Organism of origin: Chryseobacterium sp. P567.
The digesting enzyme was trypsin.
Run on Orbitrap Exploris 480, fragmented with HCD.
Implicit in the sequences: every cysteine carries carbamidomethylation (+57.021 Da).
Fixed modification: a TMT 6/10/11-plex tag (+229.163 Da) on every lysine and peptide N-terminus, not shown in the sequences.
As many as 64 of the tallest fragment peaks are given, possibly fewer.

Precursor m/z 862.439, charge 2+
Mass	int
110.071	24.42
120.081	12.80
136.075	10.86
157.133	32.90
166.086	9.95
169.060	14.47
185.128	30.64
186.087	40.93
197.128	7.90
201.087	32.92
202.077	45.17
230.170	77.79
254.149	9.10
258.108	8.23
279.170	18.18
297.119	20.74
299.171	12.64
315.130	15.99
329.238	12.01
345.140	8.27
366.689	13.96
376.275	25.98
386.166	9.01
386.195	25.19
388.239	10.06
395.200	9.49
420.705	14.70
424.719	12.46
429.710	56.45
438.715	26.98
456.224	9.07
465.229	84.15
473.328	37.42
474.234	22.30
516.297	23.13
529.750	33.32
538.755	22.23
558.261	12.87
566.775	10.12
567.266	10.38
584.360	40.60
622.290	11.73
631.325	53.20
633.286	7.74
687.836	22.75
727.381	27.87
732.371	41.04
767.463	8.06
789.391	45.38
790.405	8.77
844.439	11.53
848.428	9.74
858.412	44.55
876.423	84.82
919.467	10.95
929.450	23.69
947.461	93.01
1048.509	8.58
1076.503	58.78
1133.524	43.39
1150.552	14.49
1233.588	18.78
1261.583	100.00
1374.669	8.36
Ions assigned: immonium F at 120.081 | y1 at 166.086 | cleaved tag at 230.170 | internal AEG at 258.108 | y2 at 279.170 | internal GQI at 299.171 | internal AQD at 315.130 | internal QDT at 345.140 | internal AEGQ at 386.166 | b2 at 388.239 | b3 at 516.297 | b4 at 631.325 | b5 at 732.371 | b6 at 789.391 | a7 at 848.428 | b7-18 at 858.412 | b7 at 876.423 | a8 at 919.467 | b8-18 at 929.450 | b8 at 947.461 | a9 at 1048.509 | b9 at 1076.503 | b10 at 1133.524 | a11 at 1233.588 | b11 at 1261.583 | b12 at 1374.669
Shortlist: {"SAQDTGSAEGQIALF": "99%"}
Modifications: only the fixed ones
Explained intensity: 50%
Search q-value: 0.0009
Order taken from the database: S1-A2